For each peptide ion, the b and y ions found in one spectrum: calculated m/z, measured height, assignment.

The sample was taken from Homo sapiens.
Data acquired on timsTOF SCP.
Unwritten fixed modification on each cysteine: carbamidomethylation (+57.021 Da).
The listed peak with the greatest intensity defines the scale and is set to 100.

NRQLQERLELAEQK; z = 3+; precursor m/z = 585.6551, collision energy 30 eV
271.151 34 b2
275.171 33 y2
463.252 44 b7(2+)
475.251 50 y4
493.785 91 y8(2+)
512.294 21 b4
584.315 45 b9(2+)
640.353 27 b5
640.857 54 b10(2+)
676.376 65 b11(2+)
678.878 43 y11(2+)
717.378 39 y6
740.897 100 b12(2+)
804.926 63 b13(2+)
830.462 25 y7
1115.605 44 y9

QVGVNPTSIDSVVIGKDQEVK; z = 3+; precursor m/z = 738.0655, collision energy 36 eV
228.134 71 b2
246.181 98 y2
285.156 64 b3
384.224 100 b4
402.217 43 y7(2+)
498.267 56 b5
503.282 67 y4
595.320 95 b6
601.343 92 y11(2+)
618.309 64 y5
658.856 53 y12(2+)
746.404 25 y6
758.914 48 y14(2+)
803.426 81 y7
809.438 75 y15(2+)
857.965 48 y16(2+)
896.484 67 b9
914.986 95 y17(2+)
916.510 76 y8
993.031 97 y19(2+)
1011.511 52 b10
1015.578 43 y9
1042.565 98 y20(2+)
1114.647 17 y10
1197.611 49 b12

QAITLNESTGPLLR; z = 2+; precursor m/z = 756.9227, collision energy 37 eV
313.187 67 b3
498.340 76 y4
555.361 71 y5
656.409 100 y6
743.441 80 y7
770.404 36 b7
872.484 96 y8
986.527 57 y9
1200.658 47 y11

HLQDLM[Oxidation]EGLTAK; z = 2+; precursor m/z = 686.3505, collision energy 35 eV
251.150 100 b2
319.198 39 y3
379.209 26 b3
489.303 42 y5
494.236 25 b4
607.320 24 b5
618.346 18 y6
754.355 24 b6
765.381 28 y7
878.465 4 y8
883.398 46 b7
940.419 47 b8
993.492 28 y9
1053.503 28 b9
1121.551 19 y10
1234.635 30 y11

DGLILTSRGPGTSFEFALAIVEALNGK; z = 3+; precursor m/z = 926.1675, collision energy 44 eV
286.140 81 b3
399.224 77 b4
512.308 94 b5
631.341 44 y6
700.388 42 b7
730.409 58 y7
766.391 100 b15(2+)
839.925 91 b16(2+)
843.493 38 y8
875.444 49 b17(2+)
914.531 61 y9
931.986 64 b18(2+)
967.505 31 b19(2+)

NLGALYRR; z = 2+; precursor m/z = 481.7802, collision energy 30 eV
228.134 34 b2
285.156 34 b3
331.220 40 y2
356.193 37 b4
469.277 18 b5
494.283 17 y3
607.367 35 y4
632.340 28 b6
678.405 34 y5
735.426 100 y6
788.441 31 b7
848.510 68 y7

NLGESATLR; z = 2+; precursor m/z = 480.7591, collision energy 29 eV
285.156 18 b3
389.251 15 y3
414.198 15 b4
460.288 20 y4
501.230 9 b5
547.320 37 y5
572.267 23 b6
676.362 23 y6
733.384 100 y7
846.468 23 y8

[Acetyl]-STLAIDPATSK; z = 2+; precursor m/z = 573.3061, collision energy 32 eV
344.182 49 b3
415.219 35 b4
528.303 23 b5
618.309 100 y6
731.393 53 y7
740.383 35 b7
802.430 62 y8

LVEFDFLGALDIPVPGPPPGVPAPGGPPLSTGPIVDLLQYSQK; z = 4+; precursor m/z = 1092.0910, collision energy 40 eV
342.202 66 b3
362.203 68 y3
489.271 62 b4
525.267 79 y4
547.298 79 y9(2+)
604.298 100 b5
652.366 58 y11(2+)
653.325 44 y5
680.877 45 y12(2+)
731.401 82 y13(2+)
751.366 55 b6
766.409 74 y6
774.917 66 y14(2+)
864.450 92 b7
879.493 29 y7
921.472 79 b8
928.512 65 y17(2+)
992.509 48 b9
994.520 69 y8
1034.060 52 y20(2+)
1093.589 36 y9
1105.593 12 b10
1118.105 69 y22(2+)
1220.620 28 b11
1303.726 38 y11
1333.704 22 b12
1529.825 12 b14

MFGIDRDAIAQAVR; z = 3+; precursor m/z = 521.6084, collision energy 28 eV
279.116 26 b2
336.138 26 b3
345.224 25 y3
422.238 26 y8(2+)
453.711 42 b8(2+)
473.283 60 y4
500.288 48 y9(2+)
544.320 31 y5
557.802 28 y10(2+)
609.800 15 b11(2+)
614.344 24 y11(2+)
642.855 100 y12(2+)
657.404 28 y6
716.389 58 y13(2+)
728.441 16 y7
843.468 26 y8
906.414 32 b8
1019.498 26 b9

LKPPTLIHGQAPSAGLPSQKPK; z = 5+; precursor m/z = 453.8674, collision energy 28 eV
242.186 49 b2
244.166 44 y2
250.663 58 y4(2+)
294.179 28 y5(2+)
342.706 52 y6(2+)
372.261 28 y3
399.248 34 y7(2+)
427.758 7 y8(2+)
463.277 63 y9(2+)
500.319 24 y4
537.340 39 b5
543.327 38 b10(2+)
555.319 28 y11(2+)
578.846 38 b11(2+)
587.351 71 y5
590.838 41 y12(2+)
650.424 29 b6
684.404 100 y6
854.509 17 y8
915.515 22 y18(2+)
925.547 29 y9
1012.579 13 y10

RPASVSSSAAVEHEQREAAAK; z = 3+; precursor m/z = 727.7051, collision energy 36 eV
360.224 98 y4
520.268 65 y9(2+)
645.368 52 y6
685.363 36 b7
772.395 100 b8
902.469 50 y8
914.469 31 b10
1013.003 68 y20(2+)

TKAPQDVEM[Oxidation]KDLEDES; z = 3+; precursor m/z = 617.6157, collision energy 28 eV
301.187 79 b3
350.119 76 y3
370.701 100 b7(2+)
479.162 34 y4
508.740 75 b9(2+)
641.325 86 b6
686.842 54 b12(2+)
751.364 57 b13(2+)
808.877 7 b14(2+)
873.399 68 b15(2+)
982.403 36 y8
1325.541 37 y11